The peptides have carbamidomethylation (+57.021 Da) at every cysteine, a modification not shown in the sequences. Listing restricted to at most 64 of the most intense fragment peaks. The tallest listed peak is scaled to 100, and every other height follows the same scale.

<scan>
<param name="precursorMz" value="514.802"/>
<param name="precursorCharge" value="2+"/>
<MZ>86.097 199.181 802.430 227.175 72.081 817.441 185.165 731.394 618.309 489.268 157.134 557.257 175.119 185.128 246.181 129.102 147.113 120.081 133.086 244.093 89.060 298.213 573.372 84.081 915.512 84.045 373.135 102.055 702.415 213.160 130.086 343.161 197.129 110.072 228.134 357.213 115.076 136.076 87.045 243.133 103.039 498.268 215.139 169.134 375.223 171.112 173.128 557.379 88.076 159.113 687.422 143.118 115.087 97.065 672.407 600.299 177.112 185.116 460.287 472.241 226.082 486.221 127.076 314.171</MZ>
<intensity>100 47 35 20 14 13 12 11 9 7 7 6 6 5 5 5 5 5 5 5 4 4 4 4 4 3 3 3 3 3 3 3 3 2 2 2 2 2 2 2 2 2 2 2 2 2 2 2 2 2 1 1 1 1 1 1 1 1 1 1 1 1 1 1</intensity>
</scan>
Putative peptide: LLALENEVK
ID confidence: secure
Chemical formula: C46H81N11O15
Bonds covered: 8 of 8
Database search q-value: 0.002
Explained peaks:
72.081 → Imm-V
84.045 → Imm-E-H2O
84.081 → Imm-K-NH3
86.097 → Imm-L/I
102.055 → Imm-E
129.102 → y1-H2O
130.086 → y1-NH3
147.113 → y1
157.134 → internal-LA-CO
185.128 → internal-LA
199.181 → a2
215.139 → internal-LE-CO
226.082 → internal-EN-H2O
227.175 → b2
243.133 → internal-LE
244.093 → internal-EN
246.181 → y2
298.213 → b3
314.171 → internal-ALE
343.161 → internal-NEV
357.213 → y3-H2O
373.135 → internal-ENE
375.223 → y3
472.241 → y4-NH3
486.221 → internal-LENE
489.268 → y4
600.299 → y5-H2O
618.309 → y5
731.394 → y6
802.430 → y7
915.512 → y8

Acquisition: The sample was digested using trypsin. The mass spectrometer was Q Exactive. Fragment peaks have been charge-reduced to 1+ wherever their charge could be determined.